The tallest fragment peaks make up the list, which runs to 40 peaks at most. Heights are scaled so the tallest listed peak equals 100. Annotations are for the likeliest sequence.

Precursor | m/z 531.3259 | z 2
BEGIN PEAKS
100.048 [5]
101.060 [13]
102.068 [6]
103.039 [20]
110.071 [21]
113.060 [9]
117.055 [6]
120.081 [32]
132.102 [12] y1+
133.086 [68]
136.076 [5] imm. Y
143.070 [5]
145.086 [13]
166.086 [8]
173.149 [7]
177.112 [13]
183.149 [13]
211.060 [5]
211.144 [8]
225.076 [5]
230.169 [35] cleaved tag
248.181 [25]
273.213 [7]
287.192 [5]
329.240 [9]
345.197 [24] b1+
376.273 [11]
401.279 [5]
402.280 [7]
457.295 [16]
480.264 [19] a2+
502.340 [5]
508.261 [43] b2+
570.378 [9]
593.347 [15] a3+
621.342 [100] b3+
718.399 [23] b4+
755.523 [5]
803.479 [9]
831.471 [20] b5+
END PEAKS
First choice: (+229.16)-DYLPIVL (0.98)
Mods: a TMT 6/10/11-plex tag on the N-terminus; Formula: C49[13C]4H85N8[15N]O13; Theoretical neutral mass: 1060.6371 Da; Explained intensity: 44%; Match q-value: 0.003; Specificity: one end was not made by the enzyme; Order taken from the database: none

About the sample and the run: Sample source (organism): Equus caballus. The sample: material: saliva; mixed conditions: acute abdominal disease and healthy horses with pooled internal standard. The protease here was trypsin. Source instrument: Q Exactive Plus.